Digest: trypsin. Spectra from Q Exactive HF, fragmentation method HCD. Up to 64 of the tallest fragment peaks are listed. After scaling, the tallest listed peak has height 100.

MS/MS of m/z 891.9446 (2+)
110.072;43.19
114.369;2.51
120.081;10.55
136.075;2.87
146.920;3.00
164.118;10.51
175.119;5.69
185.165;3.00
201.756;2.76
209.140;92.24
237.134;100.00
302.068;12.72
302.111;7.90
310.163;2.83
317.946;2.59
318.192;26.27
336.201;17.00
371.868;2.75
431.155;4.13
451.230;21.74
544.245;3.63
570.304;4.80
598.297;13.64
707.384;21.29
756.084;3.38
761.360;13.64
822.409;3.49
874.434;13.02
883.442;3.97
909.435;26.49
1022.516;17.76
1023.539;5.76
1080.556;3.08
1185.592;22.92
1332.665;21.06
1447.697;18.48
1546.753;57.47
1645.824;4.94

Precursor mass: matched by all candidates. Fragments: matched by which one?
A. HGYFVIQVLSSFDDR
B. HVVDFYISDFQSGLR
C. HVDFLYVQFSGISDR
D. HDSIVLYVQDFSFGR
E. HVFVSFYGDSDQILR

B, sequence HVVDFYISDFQSGLR. Tally of matched b and y ions: 2 for A, 16 for B, 6 for C, 2 for D and 5 for E.

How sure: high, 99%
Peak assignments: 237.134 b2, 209.140 a2, 1546.753 y13, 110.072 Imm-H, 909.435 y8, 318.192 b3-H2O, 1185.592 y10, 451.230 b4, 707.384 y6, 1332.665 y11, 1447.697 y12, 1022.516 y9, 336.201 b3, 598.297 b5, 761.360 b6, 874.434 b7, 120.081 Imm-F, 175.119 y1, 1645.824 y14, 570.304 a5, 822.409 y7, 136.075 Imm-Y